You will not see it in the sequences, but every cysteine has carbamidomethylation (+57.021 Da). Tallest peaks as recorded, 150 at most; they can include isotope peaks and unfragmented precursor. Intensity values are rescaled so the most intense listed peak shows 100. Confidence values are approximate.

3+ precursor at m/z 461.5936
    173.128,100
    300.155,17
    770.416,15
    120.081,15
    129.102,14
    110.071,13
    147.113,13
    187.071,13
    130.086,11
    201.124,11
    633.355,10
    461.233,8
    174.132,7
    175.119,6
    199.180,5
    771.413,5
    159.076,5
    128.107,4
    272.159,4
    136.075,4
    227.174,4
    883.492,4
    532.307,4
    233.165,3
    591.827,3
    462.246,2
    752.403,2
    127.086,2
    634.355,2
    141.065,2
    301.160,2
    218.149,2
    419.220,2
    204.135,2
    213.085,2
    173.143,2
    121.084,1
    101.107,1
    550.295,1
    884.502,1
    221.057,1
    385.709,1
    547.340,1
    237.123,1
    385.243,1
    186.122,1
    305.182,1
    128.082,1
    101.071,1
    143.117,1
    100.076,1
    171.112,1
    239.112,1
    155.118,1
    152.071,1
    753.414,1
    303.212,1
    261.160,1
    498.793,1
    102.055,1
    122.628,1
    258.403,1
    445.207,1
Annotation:
101.107,immonium K
102.055,immonium E
110.071,immonium H
129.102,y(1)-H2O
130.086,y(1)-NH3
141.065,int(SA-H2O)
143.117,int(LG-CO)
147.113,y(1)
159.076,int(SA)
171.112,int(LG)
173.128,a(2)
174.132,a(2) 13C
187.071,int(GE)
199.180,int(LI-CO)
201.124,b(2)
218.149,y(2)
227.174,int(LI)
239.112,int(HT)
300.155,int(LGE)
301.160,int(LGE) 13C
305.182,y(3)
385.709,y(7)(2+)
419.220,y(4)
498.793,y(9)(2+)
532.307,y(5)
591.827,y(11)(2+)
633.355,y(6)
634.355,y(6) 13C
752.403,y(7)-H2O
770.416,y(7)
771.413,y(7) 13C
883.492,y(8)
884.502,y(8) 13C
Match: SLGELIHTLNSAK, secure
Mods: none
Molecular formula: C60H103N17O20
Intensity explained: 79%
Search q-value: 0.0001
Order not fixed by the main ion series: S1-L2, G3-E4

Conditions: Sample source (organism): Taeniopygia guttata. Conditions of this sample: run type: fraction series; extract: RIPA buffer protein extract, SDS-PAGE in-gel tryptic digest. Protease: trypsin. MS/MS on Q Exactive, fragmentation by HCD.